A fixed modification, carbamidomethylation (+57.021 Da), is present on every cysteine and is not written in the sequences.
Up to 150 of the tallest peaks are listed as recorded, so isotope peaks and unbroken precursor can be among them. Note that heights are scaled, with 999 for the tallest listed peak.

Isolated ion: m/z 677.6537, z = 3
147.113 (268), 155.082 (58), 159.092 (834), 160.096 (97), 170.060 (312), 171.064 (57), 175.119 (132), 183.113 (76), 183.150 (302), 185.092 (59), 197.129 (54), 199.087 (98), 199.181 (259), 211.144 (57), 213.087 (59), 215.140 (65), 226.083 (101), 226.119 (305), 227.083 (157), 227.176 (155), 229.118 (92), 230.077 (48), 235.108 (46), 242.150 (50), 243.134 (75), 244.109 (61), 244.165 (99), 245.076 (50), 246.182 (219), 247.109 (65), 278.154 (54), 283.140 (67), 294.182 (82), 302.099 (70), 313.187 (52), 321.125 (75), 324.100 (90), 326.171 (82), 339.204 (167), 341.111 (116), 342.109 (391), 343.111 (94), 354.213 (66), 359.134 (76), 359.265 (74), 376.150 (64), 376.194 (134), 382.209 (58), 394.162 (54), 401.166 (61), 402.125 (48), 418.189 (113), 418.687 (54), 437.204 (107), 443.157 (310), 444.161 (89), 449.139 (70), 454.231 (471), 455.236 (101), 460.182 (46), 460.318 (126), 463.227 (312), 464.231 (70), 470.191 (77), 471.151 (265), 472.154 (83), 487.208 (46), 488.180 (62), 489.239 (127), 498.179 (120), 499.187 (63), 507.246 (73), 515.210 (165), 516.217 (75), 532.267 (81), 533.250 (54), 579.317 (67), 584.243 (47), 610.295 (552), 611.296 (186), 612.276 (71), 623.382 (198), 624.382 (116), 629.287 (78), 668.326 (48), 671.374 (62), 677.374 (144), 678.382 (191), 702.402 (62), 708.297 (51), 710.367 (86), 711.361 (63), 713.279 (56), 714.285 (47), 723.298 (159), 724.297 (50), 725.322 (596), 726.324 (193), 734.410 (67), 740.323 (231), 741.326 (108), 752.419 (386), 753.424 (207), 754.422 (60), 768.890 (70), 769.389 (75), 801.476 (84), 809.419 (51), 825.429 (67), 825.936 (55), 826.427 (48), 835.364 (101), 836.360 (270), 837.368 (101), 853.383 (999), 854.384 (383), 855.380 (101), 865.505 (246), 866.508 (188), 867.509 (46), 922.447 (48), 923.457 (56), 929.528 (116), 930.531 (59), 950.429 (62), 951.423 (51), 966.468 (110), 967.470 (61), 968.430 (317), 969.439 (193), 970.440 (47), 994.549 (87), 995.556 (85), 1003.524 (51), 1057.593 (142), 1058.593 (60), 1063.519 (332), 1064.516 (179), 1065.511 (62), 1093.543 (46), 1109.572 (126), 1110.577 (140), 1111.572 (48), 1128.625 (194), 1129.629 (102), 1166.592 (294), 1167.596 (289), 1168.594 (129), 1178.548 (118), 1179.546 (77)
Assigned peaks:
175.119 → y1
376.194 → y3
463.227 → y4
610.295 → y5
725.322 → y6
853.383 → y7
966.468 → y8
1063.519 → y9
532.267 → y9^2
401.166 → b4
515.210 → b5
740.323 → b7
968.430 → b9
708.297 → y6-17
835.364 → y7-18
836.360 → y7-17
418.189 → y7-18^2
498.179 → b5-17
723.298 → b7-17
950.429 → b9-18
326.171 → int(IDP)
339.204 → int(PQI)
402.125 → int(GDDN)
454.231 → int(PQID)
418.687 → y7-18^2+i
455.236 → int(PQID)+i
464.231 → y4+i
516.217 → b5+i
611.296 → y5+i
724.297 → b7-17+i
726.324 → y6+i
741.326 → b7+i
837.368 → y7-17+i
854.384 → y7+i
855.380 → y7+2i
967.470 → y8+i
969.439 → b9+i
970.440 → b9+2i
1064.516 → y9+i
1065.511 → y9+2i
Best candidate: IGDDNPQIDPIQDFSSNR, 0.99
Modified residues: none
Chemical formula: C85H131N25O33
Calculated monoisotopic mass: 2029.9341 Da
Backbone bonds with an ion: 11 of 17
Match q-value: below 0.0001
Order not fixed by the main ion series: I1-D4, P6-Q7, I8-D9, S16-N17
Looks chimeric with: WGDEIEYTIVK, 2+, precursor 676.84. Ions: y1 147.113, b2 244.109, y2 246.182, b3 359.134, y3 359.265, b4 488.180, y6 752.419, y7 865.505, y8 994.549, y9 1109.572, y10 1166.592

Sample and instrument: Proteolysis was carried out with trypsin. Fragmented using HCD.